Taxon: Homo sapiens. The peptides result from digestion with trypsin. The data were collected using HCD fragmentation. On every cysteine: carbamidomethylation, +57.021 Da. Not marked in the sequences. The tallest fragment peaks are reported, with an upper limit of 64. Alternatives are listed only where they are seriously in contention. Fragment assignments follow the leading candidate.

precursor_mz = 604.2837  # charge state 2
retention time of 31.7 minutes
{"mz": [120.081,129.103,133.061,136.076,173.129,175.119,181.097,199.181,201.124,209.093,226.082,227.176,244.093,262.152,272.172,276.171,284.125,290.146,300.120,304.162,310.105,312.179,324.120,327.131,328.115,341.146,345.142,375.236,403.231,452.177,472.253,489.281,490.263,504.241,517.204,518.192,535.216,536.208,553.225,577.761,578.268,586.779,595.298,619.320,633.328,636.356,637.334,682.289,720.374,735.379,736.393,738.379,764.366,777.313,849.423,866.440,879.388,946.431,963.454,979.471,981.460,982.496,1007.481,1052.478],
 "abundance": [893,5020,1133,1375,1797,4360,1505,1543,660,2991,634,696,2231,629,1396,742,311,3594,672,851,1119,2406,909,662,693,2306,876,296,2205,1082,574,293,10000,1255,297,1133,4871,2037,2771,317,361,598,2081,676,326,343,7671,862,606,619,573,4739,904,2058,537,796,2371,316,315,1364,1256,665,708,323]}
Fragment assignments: 175.12: y1+ +R, 290.15: y2+ +N(deam), 403.23: y3+ +L, 490.26: y4+ +S, 637.33: y5+ +F, 738.38: y6+ +T, 866.44: y7+ +Q, 981.46: y8+ +D, 472.25: y4-H2O+, 619.32: y5-H2O+, 720.37: y6-H2O+, 963.45: y8-H2O+, 209.09: b2-H2O+, 324.12: b3-H2O+, 452.18: b4-H2O+, 553.23: b5-H2O+, 173.13: internal-SL-CO, 201.12: internal-SL, 244.09: internal-DQ, 327.13: internal-DQT-H2O, 341.15: internal-PDQ, 345.14: internal-DQT, 120.08: imm F
Sequence: EPDQTFSLN(deam)R (0.99)
Calculated monoisotopic mass: 1206.5517 Da | Precursor mass error: +1.0 ppm | Intensity explained: 54% | Source protein: PITH domain-containing protein 1 (PITHD1, Q9GZP4) | Location: 122-131 | Species: Homo sapiens | Stretches of unproven order: E1-P2